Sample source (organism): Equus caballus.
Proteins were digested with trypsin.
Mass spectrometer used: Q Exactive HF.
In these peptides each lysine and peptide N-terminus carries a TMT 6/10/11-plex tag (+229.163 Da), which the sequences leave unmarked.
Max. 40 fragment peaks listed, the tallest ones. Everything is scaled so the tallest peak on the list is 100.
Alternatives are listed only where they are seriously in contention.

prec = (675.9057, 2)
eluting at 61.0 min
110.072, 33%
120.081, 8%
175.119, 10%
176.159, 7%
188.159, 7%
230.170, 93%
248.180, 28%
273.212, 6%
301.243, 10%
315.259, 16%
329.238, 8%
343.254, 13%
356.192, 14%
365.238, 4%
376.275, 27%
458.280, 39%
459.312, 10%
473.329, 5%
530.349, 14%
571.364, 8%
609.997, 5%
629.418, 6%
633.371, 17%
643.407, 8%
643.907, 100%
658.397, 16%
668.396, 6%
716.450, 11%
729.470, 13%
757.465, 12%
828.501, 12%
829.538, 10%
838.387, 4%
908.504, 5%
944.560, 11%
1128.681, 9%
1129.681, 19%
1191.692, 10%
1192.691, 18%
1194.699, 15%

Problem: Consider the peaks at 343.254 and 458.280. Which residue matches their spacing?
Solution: The gap comes to 115.026. The residue that fits is aspartate (D), residue mass 115.027.

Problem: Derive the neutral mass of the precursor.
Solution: M = (m/z − 1.00728) × 2 = 1349.797 Da.

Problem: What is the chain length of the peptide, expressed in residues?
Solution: 8 residues in total.

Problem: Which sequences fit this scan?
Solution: IDLSVAM[Oxidation]K
How sure: 0.99

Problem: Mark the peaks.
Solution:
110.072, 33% ?
120.081, 8% ?
175.119, 10% ?
176.159, 7% ?
188.159, 7% ?
230.170, 93% whole tag
248.180, 28% ?
273.212, 6% ?
301.243, 10% ?
315.259, 16% a1+
329.238, 8% ?
343.254, 13% b1+
356.192, 14% ?
365.238, 4% ?
376.275, 27% y1+
458.280, 39% b2+
459.312, 10% y2-CH4SO+
473.329, 5% ?
530.349, 14% y3-CH4SO+
571.364, 8% b3+
609.997, 5% ?
629.418, 6% y4-CH4SO+
633.371, 17% ?
643.407, 8% ?
643.907, 100% prec-CH4SO++
658.397, 16% b4+
668.396, 6% ?
716.450, 11% y5-CH4SO+
729.470, 13% a5+
757.465, 12% b5+
828.501, 12% b6+
829.538, 10% y6-CH4SO+
838.387, 4% ?
908.504, 5% ?
944.560, 11% y7-CH4SO+
1128.681, 9% ?
1129.681, 19% ?
1191.692, 10% ?
1192.691, 18% ?
1194.699, 15% ?

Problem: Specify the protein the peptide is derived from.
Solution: Titin (TTN, A0A5F5PKC5), residues 20185 to 20192.